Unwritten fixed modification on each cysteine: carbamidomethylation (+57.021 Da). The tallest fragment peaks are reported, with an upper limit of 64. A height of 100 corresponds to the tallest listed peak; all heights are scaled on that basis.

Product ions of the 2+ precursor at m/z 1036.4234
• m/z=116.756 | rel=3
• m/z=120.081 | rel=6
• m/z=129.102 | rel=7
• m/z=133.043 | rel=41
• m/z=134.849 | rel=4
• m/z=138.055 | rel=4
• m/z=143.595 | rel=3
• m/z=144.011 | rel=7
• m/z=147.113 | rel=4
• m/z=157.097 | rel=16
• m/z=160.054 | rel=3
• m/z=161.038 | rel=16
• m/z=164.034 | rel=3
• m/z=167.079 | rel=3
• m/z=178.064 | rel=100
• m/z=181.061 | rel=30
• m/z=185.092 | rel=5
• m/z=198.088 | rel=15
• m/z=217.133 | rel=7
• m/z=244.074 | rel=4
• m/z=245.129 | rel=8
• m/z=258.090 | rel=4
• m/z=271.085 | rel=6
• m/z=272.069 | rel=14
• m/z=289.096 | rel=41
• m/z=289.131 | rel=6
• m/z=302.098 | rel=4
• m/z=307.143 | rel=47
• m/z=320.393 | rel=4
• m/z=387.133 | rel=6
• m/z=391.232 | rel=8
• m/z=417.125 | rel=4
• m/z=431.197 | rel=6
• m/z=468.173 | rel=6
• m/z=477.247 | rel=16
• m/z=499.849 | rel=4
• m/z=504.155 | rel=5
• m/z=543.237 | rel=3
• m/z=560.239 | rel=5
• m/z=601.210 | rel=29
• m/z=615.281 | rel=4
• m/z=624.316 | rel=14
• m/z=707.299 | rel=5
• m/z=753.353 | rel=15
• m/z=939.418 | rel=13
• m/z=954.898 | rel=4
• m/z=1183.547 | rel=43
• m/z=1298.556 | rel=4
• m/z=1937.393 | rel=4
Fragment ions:
| m/z | ion |
|---|---|
| 120.081 | imm(F) |
| 129.102 | y1-H2O |
| 133.043 | a1 |
| 147.113 | y1 |
| 157.097 | int PS-CO |
| 167.079 | int PS-H2O |
| 185.092 | int PS |
| 217.133 | int PF-CO |
| 245.129 | int PF |
| 271.085 | b2-H2O |
| 272.069 | b2-NH3 |
| 289.096 | b2 |
| 289.131 | y2-H2O |
| 302.098 | int N[+0.9840]GE |
| 307.143 | y2 |
| 417.125 | int N[+0.9840]GED |
| 477.247 | y4 |
| 601.210 | int PSN[+0.9840]GED |
| 624.316 | y5 |
| 707.299 | int PFGEEF |
| 753.353 | y6 |
| 939.418 | y8 |
| 1183.547 | y10 |
| 1298.556 | y11 |
First choice: CQPSN[+0.9840]GEDPFGEEFGICK
Certainty: 0.98
Mods: deamidation on N5
Molecular formula: C87H126N22O33S2
Error: +1.1 ppm
Matched intensity: 58%
Bond coverage: 9 of 17
Species: Homo sapiens
Order not fixed by the main ion series: C1-Q2, P3-E7, P9-F10, G11-E12, G15-I16

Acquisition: Origin (species): Homo sapiens. Cell supernatant proteins digested to peptides, analysed by data-dependent bottom-up LC-MS/MS on a Q Exactive orbitrap; MaxQuant label-free quantification. Cleaved with trypsin. Ion dissociation was performed by HCD.